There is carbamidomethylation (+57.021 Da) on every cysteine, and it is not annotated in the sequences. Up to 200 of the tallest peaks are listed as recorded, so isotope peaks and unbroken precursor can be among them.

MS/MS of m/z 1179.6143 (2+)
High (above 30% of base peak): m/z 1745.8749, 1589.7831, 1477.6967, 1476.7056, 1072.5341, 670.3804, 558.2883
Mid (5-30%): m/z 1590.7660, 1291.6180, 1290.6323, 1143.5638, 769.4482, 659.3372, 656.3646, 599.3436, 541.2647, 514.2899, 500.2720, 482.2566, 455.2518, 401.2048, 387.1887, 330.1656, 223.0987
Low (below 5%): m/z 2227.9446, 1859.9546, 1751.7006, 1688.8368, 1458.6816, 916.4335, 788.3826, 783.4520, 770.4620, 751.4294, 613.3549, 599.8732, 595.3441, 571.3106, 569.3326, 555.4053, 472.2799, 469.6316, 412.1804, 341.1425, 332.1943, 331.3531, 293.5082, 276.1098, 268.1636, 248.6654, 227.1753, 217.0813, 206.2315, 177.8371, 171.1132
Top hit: AVTDLLGVLGEFAGVQETPENAK
Chance of being right: 99%
Formula: C104H168N26O36
Theoretical neutral mass: 2357.2115 Da
Precursor mass error: +1.1 ppm
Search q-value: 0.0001
Protein match: Lysine--tRNA ligase (lysS, A0A060HGF0)
Observed mass: 2357.214 Da
Fragment assignments: 171.1132 [b2], 217.0813 [int TD], 227.1753 [int LL], 330.1656 [int TDL], 332.1943 [y3], 387.1887 [b4], 412.1804 [int PENA], 472.2799 [a5], 482.2566 [b5-H2O], 500.2720 [b5], 541.2647 [y5-NH3], 558.2883 [y5], 595.3441 [b6-H2O], 613.3549 [b6], 659.3372 [y6], 670.3804 [b7], 751.4294 [b8-H2O], 769.4482 [b8], 788.3826 [y7], 916.4335 [y8], 1072.5341 [y10], 1143.5638 [y11], 1290.6323 [y12], 1458.6816 [y14-H2O], 1476.7056 [y14], 1477.6967 [y14 M+1], 1589.7831 [y15], 1688.8368 [y16], 1745.8749 [y17]

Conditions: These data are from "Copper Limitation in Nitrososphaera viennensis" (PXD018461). The sample was prepared from Nitrososphaera viennensis EN76. The protease used was trypsin. The spectra were recorded on Q Exactive Plus. The peak lists were processed by MaxQuant, which moves fragments of known charge to their 1+ m/z.